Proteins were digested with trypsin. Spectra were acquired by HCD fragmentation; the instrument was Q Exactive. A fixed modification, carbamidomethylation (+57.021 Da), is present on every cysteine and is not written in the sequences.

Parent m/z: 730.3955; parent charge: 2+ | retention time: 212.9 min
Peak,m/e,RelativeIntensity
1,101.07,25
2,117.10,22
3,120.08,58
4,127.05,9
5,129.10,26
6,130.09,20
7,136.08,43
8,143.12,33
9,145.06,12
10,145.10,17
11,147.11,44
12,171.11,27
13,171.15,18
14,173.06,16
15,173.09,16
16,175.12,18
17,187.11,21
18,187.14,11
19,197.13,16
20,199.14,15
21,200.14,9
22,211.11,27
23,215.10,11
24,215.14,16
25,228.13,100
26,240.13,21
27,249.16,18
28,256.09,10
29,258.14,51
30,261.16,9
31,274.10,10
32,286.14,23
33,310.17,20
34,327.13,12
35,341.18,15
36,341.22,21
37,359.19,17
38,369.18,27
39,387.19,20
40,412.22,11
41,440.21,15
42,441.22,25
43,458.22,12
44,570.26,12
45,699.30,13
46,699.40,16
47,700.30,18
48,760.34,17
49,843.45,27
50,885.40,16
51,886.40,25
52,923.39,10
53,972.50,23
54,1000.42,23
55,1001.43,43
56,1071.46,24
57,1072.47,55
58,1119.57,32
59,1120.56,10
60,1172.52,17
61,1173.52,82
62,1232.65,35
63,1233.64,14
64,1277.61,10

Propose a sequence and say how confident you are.
VQLFEGSPQDVIK 0.99

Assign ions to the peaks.
y1	147.11
y6	699.40
y8	843.45
y9	972.50
y10	1119.57
y11	1232.65
b2	228.13
b3	341.22
y1-H2O	129.10
y1-NH3	130.09
b2-NH3	211.11
a2	200.14
EGS-H2O internal	256.09
EGS internal	274.10
PQDV internal	440.21
imm Q	101.07
imm F	120.08

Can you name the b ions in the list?
b2 and b3.

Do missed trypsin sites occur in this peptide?
No missed sites.